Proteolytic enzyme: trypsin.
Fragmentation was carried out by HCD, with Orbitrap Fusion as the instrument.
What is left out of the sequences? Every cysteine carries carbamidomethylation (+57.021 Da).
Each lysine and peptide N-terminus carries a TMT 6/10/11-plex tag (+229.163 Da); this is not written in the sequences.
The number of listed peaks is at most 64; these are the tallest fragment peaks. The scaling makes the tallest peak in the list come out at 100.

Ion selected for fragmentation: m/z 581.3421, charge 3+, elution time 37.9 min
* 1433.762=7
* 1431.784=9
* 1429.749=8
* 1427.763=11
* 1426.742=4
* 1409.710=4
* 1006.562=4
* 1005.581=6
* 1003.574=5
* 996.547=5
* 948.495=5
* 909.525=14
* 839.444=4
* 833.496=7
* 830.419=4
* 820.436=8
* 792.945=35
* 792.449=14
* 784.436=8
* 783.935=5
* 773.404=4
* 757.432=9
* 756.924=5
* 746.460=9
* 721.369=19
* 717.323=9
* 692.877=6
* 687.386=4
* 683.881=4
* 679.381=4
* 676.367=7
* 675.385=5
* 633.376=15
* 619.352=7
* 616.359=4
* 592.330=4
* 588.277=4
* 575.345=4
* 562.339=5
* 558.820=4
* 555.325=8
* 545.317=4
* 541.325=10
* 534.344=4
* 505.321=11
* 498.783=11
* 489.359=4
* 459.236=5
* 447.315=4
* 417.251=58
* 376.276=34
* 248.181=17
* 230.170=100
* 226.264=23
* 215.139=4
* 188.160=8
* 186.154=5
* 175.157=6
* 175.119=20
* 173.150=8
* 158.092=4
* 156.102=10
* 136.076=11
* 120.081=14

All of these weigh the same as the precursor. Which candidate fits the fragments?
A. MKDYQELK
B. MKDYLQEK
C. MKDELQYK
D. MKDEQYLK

Chosen: B (MKDYLQEK).

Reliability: firm
Peaks accounted for: 376.276 (y1); 505.321 (y2); 633.376 (y3); 746.460 (y4); 909.525 (y5); 833.496 (b3); 417.251 (b3²⁺); 498.783 (b4²⁺); 555.325 (b5²⁺); 619.352 (b6²⁺); 683.881 (b7²⁺); 575.345 (precursor-H2O³⁺); 136.076 (immonium Y); 230.170 (cleaved tag)